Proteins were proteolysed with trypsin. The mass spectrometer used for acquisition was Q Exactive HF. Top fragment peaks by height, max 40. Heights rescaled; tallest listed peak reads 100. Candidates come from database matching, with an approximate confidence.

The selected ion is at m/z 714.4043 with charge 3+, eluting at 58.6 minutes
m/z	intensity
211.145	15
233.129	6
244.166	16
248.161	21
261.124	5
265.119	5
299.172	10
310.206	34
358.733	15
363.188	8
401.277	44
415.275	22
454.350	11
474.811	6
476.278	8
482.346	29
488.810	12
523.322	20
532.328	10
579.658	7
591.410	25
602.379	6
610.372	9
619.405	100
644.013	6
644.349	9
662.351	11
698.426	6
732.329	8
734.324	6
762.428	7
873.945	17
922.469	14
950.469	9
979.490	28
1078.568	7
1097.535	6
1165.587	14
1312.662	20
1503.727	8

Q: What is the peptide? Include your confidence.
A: {"RLVIHPLFSVGPYWLDTK": "very high"}

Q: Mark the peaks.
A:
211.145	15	PL internal
233.129	6	PY-CO internal
244.166	16	unassigned
248.161	21	y2+
261.124	5	PY internal
265.119	5	unassigned
299.172	10	unassigned
310.206	34	b5++
358.733	15	b6++
363.188	8	y3+
401.277	44	unassigned
415.275	22	b7++
454.350	11	a4+
474.811	6	unassigned
476.278	8	y4+
482.346	29	b4+
488.810	12	b8++
523.322	20	b9-H2O++
532.328	10	b9++
579.658	7	unassigned
591.410	25	a5+
602.379	6	b5-NH3+
610.372	9	b11++
619.405	100	b5+
644.013	6	unassigned
644.349	9	y5-H2O+
662.351	11	y5+
698.426	6	unassigned
732.329	8	unassigned
734.324	6	unassigned
762.428	7	unassigned
873.945	17	unassigned
922.469	14	y7+
950.469	9	unassigned
979.490	28	y8+
1078.568	7	y9+
1097.535	6	unassigned
1165.587	14	y10+
1312.662	20	y11+
1503.727	8	unassigned

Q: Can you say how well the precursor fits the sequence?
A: That is an error of +3.6 ppm, since the calculated m/z is 714.4017.

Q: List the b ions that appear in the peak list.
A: b4, b5, b6, b7, b8, b9 and b11.